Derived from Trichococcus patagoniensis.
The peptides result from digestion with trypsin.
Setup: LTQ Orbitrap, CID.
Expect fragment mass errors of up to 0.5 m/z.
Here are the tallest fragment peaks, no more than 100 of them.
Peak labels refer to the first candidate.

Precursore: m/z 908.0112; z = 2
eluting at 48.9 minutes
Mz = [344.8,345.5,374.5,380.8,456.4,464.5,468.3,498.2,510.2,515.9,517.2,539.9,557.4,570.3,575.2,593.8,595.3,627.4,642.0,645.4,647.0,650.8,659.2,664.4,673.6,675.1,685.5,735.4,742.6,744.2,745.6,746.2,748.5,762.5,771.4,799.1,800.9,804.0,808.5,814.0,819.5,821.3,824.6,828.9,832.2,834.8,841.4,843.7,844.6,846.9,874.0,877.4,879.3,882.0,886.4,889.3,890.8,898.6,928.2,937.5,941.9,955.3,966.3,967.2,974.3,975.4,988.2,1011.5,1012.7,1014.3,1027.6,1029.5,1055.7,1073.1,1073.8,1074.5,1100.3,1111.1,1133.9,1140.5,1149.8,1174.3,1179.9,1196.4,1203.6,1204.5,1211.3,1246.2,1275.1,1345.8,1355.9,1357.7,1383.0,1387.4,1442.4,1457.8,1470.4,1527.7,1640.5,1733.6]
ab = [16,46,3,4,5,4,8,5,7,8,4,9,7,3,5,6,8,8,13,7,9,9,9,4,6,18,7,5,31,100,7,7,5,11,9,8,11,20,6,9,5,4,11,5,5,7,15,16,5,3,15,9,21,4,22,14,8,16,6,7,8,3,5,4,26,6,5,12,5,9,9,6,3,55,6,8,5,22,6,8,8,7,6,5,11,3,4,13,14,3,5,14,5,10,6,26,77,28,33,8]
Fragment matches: {"345.5": "y3 +GLR", "685.5": "y6 +QVI", "742.6": "y7 +G", "841.4": "y8 +V", "1011.5": "y10 +VA", "1140.5": "y11 +E", "744.2": "y14(2+) +PSY", "800.9": "y15(2+) +I", "675.1": "b6", "804.0": "b7 +E", "974.3": "b9 +VA", "1073.1": "b10 +V", "1357.7": "b13 +GQV", "1470.4": "b14 +I", "1527.7": "b15 +G", "1640.5": "b16 +L", "975.4": "b9 isotope", "1012.7": "y10 isotope"}
First choice: VDIPSYEVAVGQVIGLR (99%)
Mods: none
Theoretical neutral mass: 1813.9938 Da
Backbone bonds with an ion: 11 of 16
Source protein: Small ribosomal subunit protein uS4 (rpsD, A0A2T5IR70)
Residues: 127-143
Precursor neutral mass: 1814.008 Da